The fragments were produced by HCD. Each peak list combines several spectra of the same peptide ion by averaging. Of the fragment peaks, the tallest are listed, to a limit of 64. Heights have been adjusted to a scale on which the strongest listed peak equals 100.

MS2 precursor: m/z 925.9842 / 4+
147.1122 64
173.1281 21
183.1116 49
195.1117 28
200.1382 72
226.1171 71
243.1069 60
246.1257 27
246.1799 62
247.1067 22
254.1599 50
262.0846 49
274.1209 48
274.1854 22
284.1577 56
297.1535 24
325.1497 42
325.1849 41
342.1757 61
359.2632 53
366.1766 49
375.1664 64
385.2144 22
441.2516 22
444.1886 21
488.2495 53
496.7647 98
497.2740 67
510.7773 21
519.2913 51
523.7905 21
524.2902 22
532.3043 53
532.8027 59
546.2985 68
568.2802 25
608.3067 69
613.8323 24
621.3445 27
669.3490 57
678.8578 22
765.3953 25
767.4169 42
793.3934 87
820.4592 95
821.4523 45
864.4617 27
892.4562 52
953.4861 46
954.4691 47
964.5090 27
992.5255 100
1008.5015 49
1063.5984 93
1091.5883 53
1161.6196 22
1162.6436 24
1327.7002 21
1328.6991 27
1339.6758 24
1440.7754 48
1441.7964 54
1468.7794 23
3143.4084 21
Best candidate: AKGQPREPQVYTLPPSREEM[Oxidation]TKNQVSLTC[Carbamidomethyl]LVK 0.80; or AKGQPREPQVYTLP[Oxidation]PSREEMTKNQVSLTC[Carbamidomethyl]LVK 0.05; or AKGQPREPQVYTLPP[Oxidation]SREEMTKNQVSLTC[Carbamidomethyl]LVK 0.05
Fragment ions, taking the likeliest candidate: 147.1122 (y1+) | 183.1116 (b2-NH3+) | 200.1382 (b2+) | 246.1799 (y2+) | 325.1849 (int(PQV)) | 342.1757 (int(NQV)) | 359.2632 (y3+) | 375.1664 (int(LTC[Carbamidomethyl])) | 385.2144 (b4+) | 488.2495 (b9-NH3++) | 496.7647 (b9++) | 497.2740 (b9++ M+1) | 519.2913 (y4+) | 524.2902 (y9++) | 546.2985 (b10++) | 608.3067 (int(PREPQ)) | 621.3445 (b6-NH3+) | 669.3490 (b12-H2O++) | 767.4169 (b7+) | 820.4592 (y7+) | 821.4523 (y7+ M+1) | 864.4617 (b8+) | 992.5255 (b9+) | 1063.5984 (a10+) | 1091.5883 (b10+) | 1161.6196 (y10+) | 1440.7754 (a13+) | 1441.7964 (a13+ M+1) | 1468.7794 (b13+)